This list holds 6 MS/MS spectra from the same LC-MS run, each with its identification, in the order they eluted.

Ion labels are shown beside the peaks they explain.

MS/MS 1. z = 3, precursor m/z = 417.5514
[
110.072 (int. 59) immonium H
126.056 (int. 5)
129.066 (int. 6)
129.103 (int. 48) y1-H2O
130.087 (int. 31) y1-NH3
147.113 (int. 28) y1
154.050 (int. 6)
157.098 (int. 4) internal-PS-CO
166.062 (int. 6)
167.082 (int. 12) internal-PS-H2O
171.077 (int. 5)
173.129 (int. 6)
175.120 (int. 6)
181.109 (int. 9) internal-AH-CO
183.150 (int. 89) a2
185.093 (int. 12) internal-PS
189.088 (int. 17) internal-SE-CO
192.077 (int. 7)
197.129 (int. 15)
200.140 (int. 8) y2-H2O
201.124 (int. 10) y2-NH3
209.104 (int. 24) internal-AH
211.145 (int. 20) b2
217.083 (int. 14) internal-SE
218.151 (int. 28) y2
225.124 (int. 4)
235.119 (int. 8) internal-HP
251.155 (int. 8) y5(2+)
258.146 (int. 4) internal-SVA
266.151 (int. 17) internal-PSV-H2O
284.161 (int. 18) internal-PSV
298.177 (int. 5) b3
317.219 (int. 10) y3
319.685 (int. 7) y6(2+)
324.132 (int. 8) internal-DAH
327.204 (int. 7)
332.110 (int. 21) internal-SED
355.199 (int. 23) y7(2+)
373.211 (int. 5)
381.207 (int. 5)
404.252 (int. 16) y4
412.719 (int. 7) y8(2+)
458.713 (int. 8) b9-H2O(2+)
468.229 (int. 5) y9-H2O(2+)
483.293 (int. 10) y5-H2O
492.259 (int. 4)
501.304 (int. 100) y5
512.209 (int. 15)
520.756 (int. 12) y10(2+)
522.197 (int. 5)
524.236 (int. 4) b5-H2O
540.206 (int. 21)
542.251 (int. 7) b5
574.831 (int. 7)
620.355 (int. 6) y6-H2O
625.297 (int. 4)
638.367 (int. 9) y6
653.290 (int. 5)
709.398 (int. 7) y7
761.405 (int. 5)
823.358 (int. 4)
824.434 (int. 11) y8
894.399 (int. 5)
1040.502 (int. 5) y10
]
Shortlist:
1. PLSEDAHPSVAK [0.99]
Modifications: none
Calculated mass: 1249.6303 Da
Protein: BAG family molecular chaperone regulator 5 (BAG5, Q9UL15)
Order not shown by the fragments: P1-L2

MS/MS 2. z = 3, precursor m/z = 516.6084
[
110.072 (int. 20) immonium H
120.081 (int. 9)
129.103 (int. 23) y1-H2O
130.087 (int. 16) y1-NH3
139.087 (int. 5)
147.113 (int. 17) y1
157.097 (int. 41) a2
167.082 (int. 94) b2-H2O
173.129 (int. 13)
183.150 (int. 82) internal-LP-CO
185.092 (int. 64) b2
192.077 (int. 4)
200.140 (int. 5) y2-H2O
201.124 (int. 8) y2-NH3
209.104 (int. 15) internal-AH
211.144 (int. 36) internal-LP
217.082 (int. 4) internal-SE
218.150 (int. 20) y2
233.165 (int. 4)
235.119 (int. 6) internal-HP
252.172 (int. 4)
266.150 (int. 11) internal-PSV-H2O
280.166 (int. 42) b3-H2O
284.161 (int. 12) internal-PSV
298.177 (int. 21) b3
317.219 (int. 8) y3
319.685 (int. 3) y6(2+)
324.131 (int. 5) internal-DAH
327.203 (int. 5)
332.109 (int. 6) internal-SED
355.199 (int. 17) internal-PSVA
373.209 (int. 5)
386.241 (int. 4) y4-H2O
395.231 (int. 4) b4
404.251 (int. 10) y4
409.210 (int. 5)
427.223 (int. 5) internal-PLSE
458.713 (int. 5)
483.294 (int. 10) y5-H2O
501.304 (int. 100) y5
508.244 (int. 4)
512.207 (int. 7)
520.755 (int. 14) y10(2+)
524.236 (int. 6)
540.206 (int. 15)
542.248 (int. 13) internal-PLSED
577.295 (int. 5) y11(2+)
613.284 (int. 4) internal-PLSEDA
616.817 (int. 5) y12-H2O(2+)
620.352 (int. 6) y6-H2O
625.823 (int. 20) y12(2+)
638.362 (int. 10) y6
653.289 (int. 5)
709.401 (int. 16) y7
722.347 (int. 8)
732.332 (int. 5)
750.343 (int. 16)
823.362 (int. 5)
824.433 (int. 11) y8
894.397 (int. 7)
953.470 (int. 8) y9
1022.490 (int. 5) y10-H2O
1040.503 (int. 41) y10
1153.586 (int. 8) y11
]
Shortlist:
1. PSLPLSEDAHPSVAK [0.99]
Modifications: none
Calculated mass: 1546.7991 Da
Protein: BAG family molecular chaperone regulator 5 (BAG5, Q9UL15)
Order not shown by the fragments: P1-S2

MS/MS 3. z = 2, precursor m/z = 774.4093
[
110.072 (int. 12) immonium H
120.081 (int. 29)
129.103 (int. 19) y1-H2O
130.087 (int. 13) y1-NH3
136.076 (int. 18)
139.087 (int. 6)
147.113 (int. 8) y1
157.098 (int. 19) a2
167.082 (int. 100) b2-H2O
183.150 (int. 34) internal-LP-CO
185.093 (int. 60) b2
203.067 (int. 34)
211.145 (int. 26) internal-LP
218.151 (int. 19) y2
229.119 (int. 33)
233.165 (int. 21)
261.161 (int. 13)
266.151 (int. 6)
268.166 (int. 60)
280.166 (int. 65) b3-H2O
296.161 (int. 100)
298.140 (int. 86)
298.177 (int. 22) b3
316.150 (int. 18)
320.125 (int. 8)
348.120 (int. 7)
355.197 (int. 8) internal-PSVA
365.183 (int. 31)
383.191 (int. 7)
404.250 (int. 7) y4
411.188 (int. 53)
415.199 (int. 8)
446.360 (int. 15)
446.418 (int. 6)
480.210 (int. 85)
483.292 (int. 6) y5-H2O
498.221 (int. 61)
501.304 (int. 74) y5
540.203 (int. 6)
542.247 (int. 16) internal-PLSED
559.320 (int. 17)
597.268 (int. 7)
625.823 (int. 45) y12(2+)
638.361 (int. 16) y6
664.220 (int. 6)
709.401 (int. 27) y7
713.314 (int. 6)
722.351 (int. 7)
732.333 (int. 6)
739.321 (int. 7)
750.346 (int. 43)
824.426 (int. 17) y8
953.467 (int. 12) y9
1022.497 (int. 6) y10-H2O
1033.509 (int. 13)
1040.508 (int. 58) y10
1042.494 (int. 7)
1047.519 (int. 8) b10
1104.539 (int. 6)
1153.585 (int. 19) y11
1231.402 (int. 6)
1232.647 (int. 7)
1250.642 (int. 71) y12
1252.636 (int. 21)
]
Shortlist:
1. PSLPLSEDAHPSVAK [0.99]
Modifications: none
Calculated mass: 1546.7991 Da
Protein: BAG family molecular chaperone regulator 5 (BAG5, Q9UL15)
Order not shown by the fragments: P1-S2, S12-V13

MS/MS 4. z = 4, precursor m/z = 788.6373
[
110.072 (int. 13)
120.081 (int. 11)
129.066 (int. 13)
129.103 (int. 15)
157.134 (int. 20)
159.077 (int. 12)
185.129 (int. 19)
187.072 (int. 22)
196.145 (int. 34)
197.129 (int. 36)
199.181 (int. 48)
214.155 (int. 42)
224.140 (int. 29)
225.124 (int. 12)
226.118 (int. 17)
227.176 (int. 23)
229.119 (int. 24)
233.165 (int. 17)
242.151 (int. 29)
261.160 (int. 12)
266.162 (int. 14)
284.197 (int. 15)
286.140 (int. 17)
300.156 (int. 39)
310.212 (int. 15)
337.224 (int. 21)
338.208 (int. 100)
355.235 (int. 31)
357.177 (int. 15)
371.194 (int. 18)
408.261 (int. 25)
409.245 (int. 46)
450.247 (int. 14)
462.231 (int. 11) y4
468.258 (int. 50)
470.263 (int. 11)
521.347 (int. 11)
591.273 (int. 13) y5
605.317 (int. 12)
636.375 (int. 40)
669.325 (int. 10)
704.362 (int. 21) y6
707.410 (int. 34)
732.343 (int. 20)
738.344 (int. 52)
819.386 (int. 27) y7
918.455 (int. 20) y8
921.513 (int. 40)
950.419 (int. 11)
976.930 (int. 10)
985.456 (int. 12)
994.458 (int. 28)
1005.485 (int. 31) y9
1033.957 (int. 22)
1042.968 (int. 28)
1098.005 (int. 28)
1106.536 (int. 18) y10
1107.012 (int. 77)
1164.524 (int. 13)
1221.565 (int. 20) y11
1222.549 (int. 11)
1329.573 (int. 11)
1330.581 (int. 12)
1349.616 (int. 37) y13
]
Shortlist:
1. (carb)-KTGTAEMSSILEERILGADTSVDLEETGR [0.90]
Modifications: carbamylation on the N-terminus
Calculated mass: 3150.5351 Da
Protein: ATP synthase F(1) complex subunit alpha, mitochondrial (ATP5F1A, P25705)
Order not shown by the fragments: K1-L16, G17-A18, E26-R29

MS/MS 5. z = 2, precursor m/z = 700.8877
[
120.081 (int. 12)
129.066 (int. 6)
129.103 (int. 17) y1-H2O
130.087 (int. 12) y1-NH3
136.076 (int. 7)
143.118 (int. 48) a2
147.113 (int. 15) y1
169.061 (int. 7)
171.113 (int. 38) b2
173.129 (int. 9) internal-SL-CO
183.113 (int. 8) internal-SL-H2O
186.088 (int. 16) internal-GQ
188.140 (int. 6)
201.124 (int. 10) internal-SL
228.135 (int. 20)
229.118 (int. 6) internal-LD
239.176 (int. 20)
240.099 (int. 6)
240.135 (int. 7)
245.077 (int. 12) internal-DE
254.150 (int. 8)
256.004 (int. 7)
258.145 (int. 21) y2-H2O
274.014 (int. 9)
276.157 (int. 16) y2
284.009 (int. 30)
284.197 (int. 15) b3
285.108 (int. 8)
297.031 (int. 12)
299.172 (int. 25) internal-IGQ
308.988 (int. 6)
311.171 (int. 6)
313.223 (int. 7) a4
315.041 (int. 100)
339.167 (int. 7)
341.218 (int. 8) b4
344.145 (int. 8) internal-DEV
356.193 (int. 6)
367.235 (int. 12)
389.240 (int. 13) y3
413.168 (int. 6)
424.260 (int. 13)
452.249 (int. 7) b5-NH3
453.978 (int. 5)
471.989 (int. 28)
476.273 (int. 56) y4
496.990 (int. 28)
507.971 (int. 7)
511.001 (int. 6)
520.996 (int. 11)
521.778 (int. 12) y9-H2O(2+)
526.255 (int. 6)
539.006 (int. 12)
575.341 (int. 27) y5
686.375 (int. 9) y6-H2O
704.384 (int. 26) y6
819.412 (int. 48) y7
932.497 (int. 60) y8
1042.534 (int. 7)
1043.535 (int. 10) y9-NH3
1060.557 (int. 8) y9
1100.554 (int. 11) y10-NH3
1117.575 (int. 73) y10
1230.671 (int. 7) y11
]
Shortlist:
1. GLIGQLDEVSLEK [0.99]
Modifications: none
Calculated mass: 1399.7559 Da
Protein: BAG family molecular chaperone regulator 5 (BAG5, Q9UL15)
Order not shown by the fragments: G1-L2

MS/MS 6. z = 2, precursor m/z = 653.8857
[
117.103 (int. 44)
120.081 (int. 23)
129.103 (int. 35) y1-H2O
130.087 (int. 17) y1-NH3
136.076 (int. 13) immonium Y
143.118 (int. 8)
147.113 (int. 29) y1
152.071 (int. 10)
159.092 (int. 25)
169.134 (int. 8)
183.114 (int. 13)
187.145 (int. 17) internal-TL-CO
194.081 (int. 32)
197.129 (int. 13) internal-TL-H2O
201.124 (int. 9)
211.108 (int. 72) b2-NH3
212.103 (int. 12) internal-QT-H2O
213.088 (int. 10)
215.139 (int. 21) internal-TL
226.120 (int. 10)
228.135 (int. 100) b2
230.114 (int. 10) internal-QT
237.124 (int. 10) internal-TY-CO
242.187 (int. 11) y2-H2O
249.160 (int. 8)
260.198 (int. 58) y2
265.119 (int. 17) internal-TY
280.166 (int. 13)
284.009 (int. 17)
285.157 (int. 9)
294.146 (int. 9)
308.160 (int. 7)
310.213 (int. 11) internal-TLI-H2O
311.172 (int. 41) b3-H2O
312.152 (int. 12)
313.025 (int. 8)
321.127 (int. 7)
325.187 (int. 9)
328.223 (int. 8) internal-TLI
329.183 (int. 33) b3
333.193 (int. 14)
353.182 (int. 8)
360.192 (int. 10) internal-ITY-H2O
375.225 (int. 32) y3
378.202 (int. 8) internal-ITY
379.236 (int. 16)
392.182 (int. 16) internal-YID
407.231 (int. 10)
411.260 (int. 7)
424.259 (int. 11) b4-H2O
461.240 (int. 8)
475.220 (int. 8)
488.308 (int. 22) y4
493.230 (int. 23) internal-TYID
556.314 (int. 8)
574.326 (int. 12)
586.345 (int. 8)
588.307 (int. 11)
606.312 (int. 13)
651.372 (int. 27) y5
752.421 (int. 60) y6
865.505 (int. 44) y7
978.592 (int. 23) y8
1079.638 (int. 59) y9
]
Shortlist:
1. VQTLITYIDLK [0.99]
Modifications: none
Calculated mass: 1305.7544 Da
Protein: BAG family molecular chaperone regulator 5 (BAG5, Q9UL15)
Order not shown by the fragments: V1-Q2

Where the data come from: Material from Homo sapiens was analysed. Tandem mass spectra were obtained by HCD.